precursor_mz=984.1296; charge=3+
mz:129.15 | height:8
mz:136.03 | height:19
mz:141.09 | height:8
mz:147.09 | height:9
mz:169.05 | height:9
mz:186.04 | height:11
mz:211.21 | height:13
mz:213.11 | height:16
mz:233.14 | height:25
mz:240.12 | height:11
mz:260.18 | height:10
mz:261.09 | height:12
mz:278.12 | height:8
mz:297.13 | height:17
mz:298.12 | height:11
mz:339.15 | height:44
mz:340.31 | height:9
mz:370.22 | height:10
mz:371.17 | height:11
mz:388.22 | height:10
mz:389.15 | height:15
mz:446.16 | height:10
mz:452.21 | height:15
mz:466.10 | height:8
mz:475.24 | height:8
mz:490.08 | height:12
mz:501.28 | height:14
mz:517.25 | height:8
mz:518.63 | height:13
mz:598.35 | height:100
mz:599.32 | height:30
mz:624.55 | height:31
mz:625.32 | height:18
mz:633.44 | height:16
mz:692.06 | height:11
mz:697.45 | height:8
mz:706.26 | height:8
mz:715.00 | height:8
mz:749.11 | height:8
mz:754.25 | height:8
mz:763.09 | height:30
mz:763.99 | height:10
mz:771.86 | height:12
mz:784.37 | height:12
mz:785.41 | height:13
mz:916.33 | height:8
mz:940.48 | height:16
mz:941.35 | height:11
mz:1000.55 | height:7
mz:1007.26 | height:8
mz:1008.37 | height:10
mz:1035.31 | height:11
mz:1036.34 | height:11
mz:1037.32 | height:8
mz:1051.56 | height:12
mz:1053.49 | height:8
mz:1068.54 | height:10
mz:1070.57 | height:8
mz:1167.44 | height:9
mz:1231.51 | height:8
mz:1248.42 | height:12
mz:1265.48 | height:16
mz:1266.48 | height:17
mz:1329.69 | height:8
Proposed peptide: QQAHREESSPDYNPY(ph)QGVSVPLQLK - 0.85 / QQAHREESSPDY(ph)NPYQGVSVPLQLK - 0.10
Modifications: phosphorylation on Y15 | Molecular formula: C125H193N36O45P | Error: +0.4 ppm | Explained intensity: 46% | Protein match: Secretogranin-2 (Scg2, Q03517) | Precursor neutral mass: 2949.367 Da
Peak identities (best match): 598.35 y5, 599.32 y5 13C, 233.14 b4^2, 136.03 imm Y, 1265.48 b11, 940.48 y9, 633.44 b11^2, 501.28 y4, 1051.56 y10-17, 1248.42 b11-17, 784.37 y7, 771.86 b13^2, 240.12 b2-17, 371.17 y3-17, 1036.34 b9-17 or y18^2, 1035.31 b9-18, 941.35 y9 13C, 370.22 y3-18, 388.22 y3, 1068.54 y10, 260.18 y2, 147.09 y1, 697.45 y6, 1053.49 b9, 715.00 b12^2

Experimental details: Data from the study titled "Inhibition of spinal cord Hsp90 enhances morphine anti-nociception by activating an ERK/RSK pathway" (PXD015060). Species of origin: Mus musculus. Analysis was carried out on Orbitrap Fusion Lumos. Fragments were measured at unit resolution, so match them within 0.5 m/z.